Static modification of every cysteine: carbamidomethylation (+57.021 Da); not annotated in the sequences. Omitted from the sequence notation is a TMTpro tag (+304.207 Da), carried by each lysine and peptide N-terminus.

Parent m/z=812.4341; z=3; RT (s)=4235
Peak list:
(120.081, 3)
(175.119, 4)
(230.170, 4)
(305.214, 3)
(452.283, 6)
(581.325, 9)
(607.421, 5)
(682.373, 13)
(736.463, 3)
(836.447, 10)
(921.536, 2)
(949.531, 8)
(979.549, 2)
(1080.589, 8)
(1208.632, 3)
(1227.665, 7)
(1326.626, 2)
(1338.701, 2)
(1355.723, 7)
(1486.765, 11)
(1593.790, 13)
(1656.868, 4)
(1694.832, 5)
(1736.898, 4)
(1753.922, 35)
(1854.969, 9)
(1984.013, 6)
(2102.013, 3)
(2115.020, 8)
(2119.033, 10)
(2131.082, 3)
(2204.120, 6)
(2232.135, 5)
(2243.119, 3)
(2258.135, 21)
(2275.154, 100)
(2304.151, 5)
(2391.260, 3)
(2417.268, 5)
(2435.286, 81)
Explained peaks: 120.081: imm F, 175.119: y1+, 305.214: whole tag, 452.283: b1+, 581.325: b2+, 607.421: y2+, 682.373: b3+, 736.463: y3+, 836.447: b5+, 921.536: a6+, 949.531: b6+, 979.549: y5+, 1208.632: b8+, 1227.665: y7+, 1338.701: y8-NH3+, 1486.765: y9+, 1656.868: y11+, 1736.898: y12-NH3+, 1753.922: y12+, 1854.969: y13+, 1984.013: y14+, 2435.286: p+
Candidate peptides:
- FETPGIMQFTNEEKR | 99%
Mods: only the fixed ones | Theoretical neutral mass: 2434.2812 Da | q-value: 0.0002 | From protein: 2-oxoglutarate dehydrogenase complex component E1 (Ogdh, Q5XI78) | Organism: Rattus norvegicus | Measured neutral mass: 2434.280 Da | Order not shown by the fragments: M7-Q8, F9-T10, N11-E12

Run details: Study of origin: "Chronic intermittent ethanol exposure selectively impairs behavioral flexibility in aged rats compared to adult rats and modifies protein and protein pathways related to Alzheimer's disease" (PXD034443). Sample from Rattus norvegicus. Sample conditions: material: hippocampus; time: aged (70 weeks old at start); tmt mix: ethanol gavage and water gavage rats; fraction: 6. Protease for the digest: trypsin. The instrument was Q Exactive HF.